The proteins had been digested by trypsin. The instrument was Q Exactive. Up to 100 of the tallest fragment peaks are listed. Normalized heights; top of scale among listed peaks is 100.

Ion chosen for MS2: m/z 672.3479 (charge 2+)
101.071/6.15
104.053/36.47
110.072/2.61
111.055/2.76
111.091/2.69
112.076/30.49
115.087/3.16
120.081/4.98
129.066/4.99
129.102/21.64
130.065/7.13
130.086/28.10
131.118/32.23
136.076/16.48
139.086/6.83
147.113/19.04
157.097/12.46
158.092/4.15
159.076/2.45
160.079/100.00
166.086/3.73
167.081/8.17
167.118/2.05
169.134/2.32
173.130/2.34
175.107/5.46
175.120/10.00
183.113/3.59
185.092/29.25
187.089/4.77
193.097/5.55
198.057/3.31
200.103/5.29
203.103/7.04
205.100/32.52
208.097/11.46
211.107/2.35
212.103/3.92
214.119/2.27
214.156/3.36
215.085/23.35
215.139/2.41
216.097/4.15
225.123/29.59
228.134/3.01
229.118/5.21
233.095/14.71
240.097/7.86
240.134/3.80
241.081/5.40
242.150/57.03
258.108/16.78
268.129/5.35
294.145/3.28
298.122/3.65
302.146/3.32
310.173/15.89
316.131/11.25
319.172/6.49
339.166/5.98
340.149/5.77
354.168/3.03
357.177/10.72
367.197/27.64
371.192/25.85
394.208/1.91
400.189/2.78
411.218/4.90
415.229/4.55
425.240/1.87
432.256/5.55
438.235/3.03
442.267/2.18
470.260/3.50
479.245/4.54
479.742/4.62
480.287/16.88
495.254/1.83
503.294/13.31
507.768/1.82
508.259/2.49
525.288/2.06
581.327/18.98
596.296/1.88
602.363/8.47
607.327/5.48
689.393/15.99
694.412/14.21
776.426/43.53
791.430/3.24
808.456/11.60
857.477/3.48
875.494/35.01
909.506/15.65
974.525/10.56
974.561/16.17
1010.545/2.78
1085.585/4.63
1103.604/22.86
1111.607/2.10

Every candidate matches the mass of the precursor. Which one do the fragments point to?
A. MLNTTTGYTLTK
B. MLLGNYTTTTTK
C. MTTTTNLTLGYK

Candidate C. b and y ions with a match: 1 for A, 1 for B and 11 for C.

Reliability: almost certain
Peak assignments: {"M immonium": 104.053, "y1-H2O": 129.102, "y1-NH3": 130.086, "Y immonium": 136.076, "y1": 147.113, "a2": 205.100, "b2-H2O": 215.085, "b2": 233.095, "y2": 310.173, "b3-H2O": 316.131, "y3": 367.197, "internal-NLTL": 442.267, "y4": 480.287, "y5": 581.327, "y6": 694.412, "y7-NH3": 791.430, "y7": 808.456, "y8": 909.506, "y9": 1010.545, "y10": 1111.607}
Likely co-fragmented peptide: IQEVVSSVALGSR/2 at m/z 672.88, with y1 175.120, b2 242.150, y3 319.172, b3 371.192, y4 432.256, b4 470.260, y5 503.294, y6 602.363, y7 689.393, y8 776.426, y9 875.494, y10 974.561, y11 1103.604